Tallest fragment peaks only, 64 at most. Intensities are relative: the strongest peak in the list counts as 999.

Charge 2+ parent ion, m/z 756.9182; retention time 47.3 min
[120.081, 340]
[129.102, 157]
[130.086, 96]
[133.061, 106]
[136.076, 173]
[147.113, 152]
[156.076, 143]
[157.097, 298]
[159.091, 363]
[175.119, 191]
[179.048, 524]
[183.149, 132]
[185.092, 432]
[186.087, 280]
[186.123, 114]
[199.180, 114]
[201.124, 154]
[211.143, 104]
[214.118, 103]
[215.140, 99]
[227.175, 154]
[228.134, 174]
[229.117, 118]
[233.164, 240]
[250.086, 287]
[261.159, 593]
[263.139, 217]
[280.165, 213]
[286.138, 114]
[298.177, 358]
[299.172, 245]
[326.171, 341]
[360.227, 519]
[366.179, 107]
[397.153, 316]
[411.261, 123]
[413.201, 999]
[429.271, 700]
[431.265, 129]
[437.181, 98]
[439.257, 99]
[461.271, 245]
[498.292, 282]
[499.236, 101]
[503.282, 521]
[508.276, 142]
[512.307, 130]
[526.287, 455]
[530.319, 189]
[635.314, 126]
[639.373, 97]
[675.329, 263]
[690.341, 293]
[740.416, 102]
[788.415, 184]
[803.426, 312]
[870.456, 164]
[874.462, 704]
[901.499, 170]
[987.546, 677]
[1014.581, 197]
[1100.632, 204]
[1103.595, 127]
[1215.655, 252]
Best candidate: SPLDIIAINDTGGVK, very high
Mass error: +1.5 ppm | Explained intensity: 48% | Backbone bonds with an ion: 10 of 14 | Cleavage: one end was not made by the enzyme
Labelled peaks:
m/z 129.102: y1-H2O
m/z 130.086: y1-NH3
m/z 147.113: y1
m/z 157.097: a2
m/z 185.092: b2
m/z 214.118: int GGV
m/z 280.165: b3-H2O
m/z 298.177: b3
m/z 299.172: int AIN
m/z 326.171: int PLD
m/z 360.227: y4
m/z 413.201: b4
m/z 439.257: int PLDI
m/z 461.271: y5
m/z 498.292: a5
m/z 508.276: b5-H2O
m/z 526.287: b5
m/z 639.373: b6
m/z 690.341: y7
m/z 803.426: y8
m/z 874.462: y9
m/z 987.546: y10
m/z 1100.632: y11
m/z 1215.655: y12

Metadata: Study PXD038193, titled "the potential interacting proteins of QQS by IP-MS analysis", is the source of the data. The analysed material came from Arabidopsis thaliana. Recorded for this sample: material: anthers; time: flower stage 12-15; genotype: QQS overexpression (35S:QQS-GFP); extract: anti-GFP immunoprecipitation. The proteins were cleaved with trypsin. Instrument: LTQ, HCD.